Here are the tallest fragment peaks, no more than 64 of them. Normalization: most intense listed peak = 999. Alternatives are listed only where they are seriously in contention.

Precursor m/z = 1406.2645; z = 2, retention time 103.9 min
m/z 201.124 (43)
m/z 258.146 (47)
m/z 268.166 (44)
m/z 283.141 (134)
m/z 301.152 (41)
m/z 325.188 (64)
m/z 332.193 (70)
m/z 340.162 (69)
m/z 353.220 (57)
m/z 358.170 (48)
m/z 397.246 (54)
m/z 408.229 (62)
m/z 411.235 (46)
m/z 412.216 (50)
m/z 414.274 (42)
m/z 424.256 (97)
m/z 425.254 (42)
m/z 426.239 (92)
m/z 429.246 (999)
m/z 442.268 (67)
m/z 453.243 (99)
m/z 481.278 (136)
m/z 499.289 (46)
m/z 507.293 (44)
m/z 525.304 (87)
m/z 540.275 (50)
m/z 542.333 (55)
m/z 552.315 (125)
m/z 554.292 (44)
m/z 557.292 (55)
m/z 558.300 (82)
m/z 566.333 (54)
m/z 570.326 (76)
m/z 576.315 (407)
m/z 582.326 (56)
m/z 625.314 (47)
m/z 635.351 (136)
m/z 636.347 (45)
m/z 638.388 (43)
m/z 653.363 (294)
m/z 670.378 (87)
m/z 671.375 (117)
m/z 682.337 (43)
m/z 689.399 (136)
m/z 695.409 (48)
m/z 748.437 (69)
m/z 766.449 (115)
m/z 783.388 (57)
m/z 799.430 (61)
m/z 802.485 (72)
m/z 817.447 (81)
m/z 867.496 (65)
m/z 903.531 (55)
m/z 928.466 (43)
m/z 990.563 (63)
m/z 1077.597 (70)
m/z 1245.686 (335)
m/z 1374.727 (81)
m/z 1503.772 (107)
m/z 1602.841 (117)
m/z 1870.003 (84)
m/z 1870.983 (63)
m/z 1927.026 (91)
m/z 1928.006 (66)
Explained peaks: 201.12: b_2; 258.15: y_2-NH3; 268.17: int. PAV; 283.14: int. PGQ; 301.15: int. AGAT; 325.19: int. GPAV; 332.19: y_3; 353.22: b_4-H2O; 411.24: y_4-H2O; 412.22: y_4-NH3; 414.27: a_5; 424.26: b_5-H2O; 429.25: y_4; 442.27: b_5; 481.28: b_6-H2O; 499.29: b_6; 542.33: a_7; 552.32: b_7-H2O; 557.29: int. PASSTL; 570.33: b_7; 576.32: y_5; 653.36: b_8-H2O; 671.38: b_8; 689.40: y_6; 766.45: b_9-H2O; 802.49: y_7; 867.50: b_10-H2O; 903.53: y_8; 990.56: y_9; 1077.60: y_10; 1245.69: y_12; 1374.73: y_13; 1503.77: y_14; 1602.84: y_15; 1870.00: y_18; 1927.03: y_19
Best match: SLLGAGATITGPAVVEEPASSTLLFPGQK
Reliability: secure, 99%
Not ruled out: none
Formula: C126H207N31O41
Monoisotopic mass: 2810.5066 Da
Error: +2.8 ppm
Matched intensity: 72%
Bond coverage: 19 of 28
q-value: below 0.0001

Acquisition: The biological material was derived from Moorella thermoacetica ATCC 39073. Proteins extracted with 1% SDS and 8 M urea, sonicated, trypsin digested, C18 spin column cleanup; EASY-nano-LC 1200 coupled to Orbitrap Fusion Lumos, DDA, label-free. Sample conditions: strain: ATCC 39073. The proteins underwent trypsin digestion. Spectra from Orbitrap Fusion Lumos, fragmentation method HCD.